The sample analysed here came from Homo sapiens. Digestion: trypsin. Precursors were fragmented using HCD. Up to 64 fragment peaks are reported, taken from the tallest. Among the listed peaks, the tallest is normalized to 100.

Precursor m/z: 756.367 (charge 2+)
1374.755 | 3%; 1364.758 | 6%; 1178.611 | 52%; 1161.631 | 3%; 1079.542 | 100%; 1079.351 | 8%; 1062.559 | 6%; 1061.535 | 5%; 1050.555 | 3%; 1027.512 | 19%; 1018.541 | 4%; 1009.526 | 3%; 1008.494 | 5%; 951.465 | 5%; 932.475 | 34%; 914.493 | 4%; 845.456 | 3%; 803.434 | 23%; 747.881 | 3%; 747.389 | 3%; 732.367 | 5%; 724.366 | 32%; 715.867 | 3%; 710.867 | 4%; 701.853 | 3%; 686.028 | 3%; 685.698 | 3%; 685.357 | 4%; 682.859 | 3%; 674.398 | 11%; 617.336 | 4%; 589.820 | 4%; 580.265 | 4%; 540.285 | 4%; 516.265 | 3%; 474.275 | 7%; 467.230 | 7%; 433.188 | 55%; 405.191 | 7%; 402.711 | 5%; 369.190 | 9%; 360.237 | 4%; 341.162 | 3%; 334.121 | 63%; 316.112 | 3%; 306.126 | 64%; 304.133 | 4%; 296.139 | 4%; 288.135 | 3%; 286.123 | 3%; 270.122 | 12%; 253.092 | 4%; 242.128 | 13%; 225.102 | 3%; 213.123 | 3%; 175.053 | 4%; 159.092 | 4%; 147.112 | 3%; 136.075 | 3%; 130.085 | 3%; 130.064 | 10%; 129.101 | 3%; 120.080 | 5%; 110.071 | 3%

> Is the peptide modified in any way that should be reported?
Yes: oxidation on M1.

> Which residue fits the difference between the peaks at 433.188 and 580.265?
The spacing of 147.077 matches phenylalanine (F), whose residue mass is 147.068.

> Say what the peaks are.
120.080 = immonium F, 129.101 = y_1-H2O, 130.085 = y_1-NH3, 147.112 = y_1, 159.092 = immonium W, 270.122 = b_2-CH4SO, 306.126 = a_2, 316.112 = b_2-H2O, 334.121 = b_2, 360.237 = y_3, 369.190 = b_3-CH4SO, 405.191 = a_3, 433.188 = b_3, 474.275 = y_4, 540.285 = y_9++, 580.265 = b_4, 589.820 = y_10++, 674.398 = y_6, 682.859 = y_11++, 724.366 = precursor-CH4SO++, 803.434 = y_7, 932.475 = y_8, 1061.535 = y_9-H2O, 1079.542 = y_9, 1178.611 = y_10

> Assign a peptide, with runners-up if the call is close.
M(ox)WVFEETVNGRK
How sure: 99%
Competing matches: none

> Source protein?
Glycerol-3-phosphate dehydrogenase 1-like protein (GPD1L, Q8N335), residues 40 to 51.

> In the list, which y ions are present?
y1, y3, y4, y6, y7, y8, y9, y10 and y11.

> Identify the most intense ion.
Peak m/z 1079.542 -> y_9: the last 9 residues (FEETVNGRK), charge 1+.